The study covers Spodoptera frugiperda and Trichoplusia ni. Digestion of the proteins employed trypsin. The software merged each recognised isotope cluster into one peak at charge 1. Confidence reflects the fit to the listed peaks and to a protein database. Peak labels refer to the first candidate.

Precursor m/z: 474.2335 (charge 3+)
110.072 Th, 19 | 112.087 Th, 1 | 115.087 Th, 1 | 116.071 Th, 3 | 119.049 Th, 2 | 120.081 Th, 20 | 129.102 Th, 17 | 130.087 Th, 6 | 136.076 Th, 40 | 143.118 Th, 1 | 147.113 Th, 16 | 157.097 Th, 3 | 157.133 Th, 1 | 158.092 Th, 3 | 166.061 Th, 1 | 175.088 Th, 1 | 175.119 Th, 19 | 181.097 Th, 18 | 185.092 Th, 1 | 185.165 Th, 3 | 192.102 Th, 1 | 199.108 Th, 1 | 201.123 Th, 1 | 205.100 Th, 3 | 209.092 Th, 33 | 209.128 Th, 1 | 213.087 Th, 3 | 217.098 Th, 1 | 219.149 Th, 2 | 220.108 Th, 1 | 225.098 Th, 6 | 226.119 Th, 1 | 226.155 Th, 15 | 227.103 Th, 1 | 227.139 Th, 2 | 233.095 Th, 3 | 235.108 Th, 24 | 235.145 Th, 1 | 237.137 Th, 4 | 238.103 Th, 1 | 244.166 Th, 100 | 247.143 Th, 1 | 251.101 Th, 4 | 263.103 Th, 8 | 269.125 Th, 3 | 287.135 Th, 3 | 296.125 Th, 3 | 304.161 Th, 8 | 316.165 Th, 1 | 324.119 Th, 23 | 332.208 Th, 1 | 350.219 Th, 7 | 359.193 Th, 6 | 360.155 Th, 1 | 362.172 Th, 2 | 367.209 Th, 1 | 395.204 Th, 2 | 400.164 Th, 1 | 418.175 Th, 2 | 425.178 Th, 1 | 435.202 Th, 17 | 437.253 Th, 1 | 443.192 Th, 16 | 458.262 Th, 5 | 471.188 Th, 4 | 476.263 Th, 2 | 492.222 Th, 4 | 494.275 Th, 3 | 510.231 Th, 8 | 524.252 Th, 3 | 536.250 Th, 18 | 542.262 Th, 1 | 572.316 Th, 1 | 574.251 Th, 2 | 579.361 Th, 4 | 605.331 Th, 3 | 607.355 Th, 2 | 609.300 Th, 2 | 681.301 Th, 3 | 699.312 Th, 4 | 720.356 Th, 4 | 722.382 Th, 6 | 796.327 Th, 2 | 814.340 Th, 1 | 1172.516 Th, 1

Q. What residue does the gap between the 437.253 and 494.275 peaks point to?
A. The gap amounts to 57.022; the matching residue is glycine (G) at residue mass 57.021.

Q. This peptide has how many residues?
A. Residues: 12.

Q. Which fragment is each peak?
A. y1 = 175.119, y2 = 304.161, y3 = 435.202, y4 = 536.250, y5 = 699.312, y6 = 814.340, b3 = 350.219, b4 = 437.253, b5 = 494.275, b6 = 607.355, b7 = 722.382, y1-NH3 = 158.092, y2-NH3 = 287.135, y3-NH3 = 418.175, y5-H2O = 681.301, y6-H2O = 796.327, b3-H2O = 332.208, b5-H2O = 476.263, a2 = 185.165, a6 = 579.361, internal HSGL = 395.204, Imm-H = 110.072, Imm-R-NH3 = 112.087, Imm-Y = 136.076

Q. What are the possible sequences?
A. IVHSGLDYTMER
Probability correct: 0.99

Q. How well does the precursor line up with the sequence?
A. Against the calculated m/z of 474.2345, the error is -2.1 ppm.

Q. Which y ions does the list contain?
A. y1, y2, y3, y4, y5 and y6.

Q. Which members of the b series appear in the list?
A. b3, b4, b5, b6 and b7.

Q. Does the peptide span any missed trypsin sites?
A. No missed sites.